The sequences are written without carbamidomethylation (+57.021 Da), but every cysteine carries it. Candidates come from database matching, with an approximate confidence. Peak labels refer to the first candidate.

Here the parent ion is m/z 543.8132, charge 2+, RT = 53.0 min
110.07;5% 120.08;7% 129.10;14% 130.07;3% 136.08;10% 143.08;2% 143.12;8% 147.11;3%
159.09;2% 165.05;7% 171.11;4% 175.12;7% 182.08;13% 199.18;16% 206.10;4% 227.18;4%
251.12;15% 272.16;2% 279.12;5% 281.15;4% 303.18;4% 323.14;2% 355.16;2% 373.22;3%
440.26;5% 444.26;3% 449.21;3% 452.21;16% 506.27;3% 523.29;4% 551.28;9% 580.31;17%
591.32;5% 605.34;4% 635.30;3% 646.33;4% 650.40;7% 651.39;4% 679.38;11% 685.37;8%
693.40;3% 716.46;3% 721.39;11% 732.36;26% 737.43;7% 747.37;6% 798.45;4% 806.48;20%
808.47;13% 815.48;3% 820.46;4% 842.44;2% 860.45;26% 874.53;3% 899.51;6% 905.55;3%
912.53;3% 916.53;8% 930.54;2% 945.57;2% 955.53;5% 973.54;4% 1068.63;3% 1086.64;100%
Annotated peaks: 136.08 Imm-Y, 182.08 y1, 199.18 a2, 227.18 b2, 281.15 y2, 355.16 internal PAGE, 452.21 internal PPAGE, 551.28 internal PPAGEV, 635.30 y6, 732.36 y7, 806.48 b8, 842.44 y8-H2O, 860.45 y8, 905.55 b9, 955.53 y9-H2O, 973.54 y9
Proposed peptide: IIKPPAGEVY (confidence 99%)
Mods: none
Monoisotopic mass: 1085.6121 Da
Error: -0.2 ppm
Backbone bonds with an ion: 6 of 9
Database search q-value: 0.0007
Measured neutral mass: 1085.612 Da

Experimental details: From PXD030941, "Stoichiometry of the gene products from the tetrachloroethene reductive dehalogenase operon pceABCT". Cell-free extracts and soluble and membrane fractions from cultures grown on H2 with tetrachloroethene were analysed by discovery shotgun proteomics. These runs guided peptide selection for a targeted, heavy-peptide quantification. The proteins had been digested by trypsin. The experiment used Orbitrap Exploris 480 as its mass spectrometer.